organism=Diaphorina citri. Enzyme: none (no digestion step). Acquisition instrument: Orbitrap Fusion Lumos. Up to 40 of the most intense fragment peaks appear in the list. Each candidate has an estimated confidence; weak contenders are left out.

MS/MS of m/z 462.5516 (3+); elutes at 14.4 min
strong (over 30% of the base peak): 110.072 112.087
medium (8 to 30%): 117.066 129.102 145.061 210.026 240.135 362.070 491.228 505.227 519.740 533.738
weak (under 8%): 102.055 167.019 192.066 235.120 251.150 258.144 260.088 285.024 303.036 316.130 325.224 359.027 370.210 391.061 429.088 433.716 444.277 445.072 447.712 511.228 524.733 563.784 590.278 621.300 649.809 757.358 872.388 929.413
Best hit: SGDARANENTHLT [0.90]
Modifications: none
Molecular formula: C54H88N20O23
Theoretical neutral mass: 1384.6331 Da
Error: -0.1 ppm
From protein: Chorion peroxidase-like (LOC108252665, A0A1S4EE41)
Location: 148-160
Taxon: Diaphorina citri
Neutral mass: 1384.633 Da
Matched peaks: immonium R-NH3 (112.09) | immonium H (110.07) | a(2) (117.07) | b(2) (145.06) | y(10)++ (563.78) | y(12)++ (649.81) | y(11)++ (621.30) | b(3) (260.09) | y(3) (370.21) | y(1)-H2O (102.06)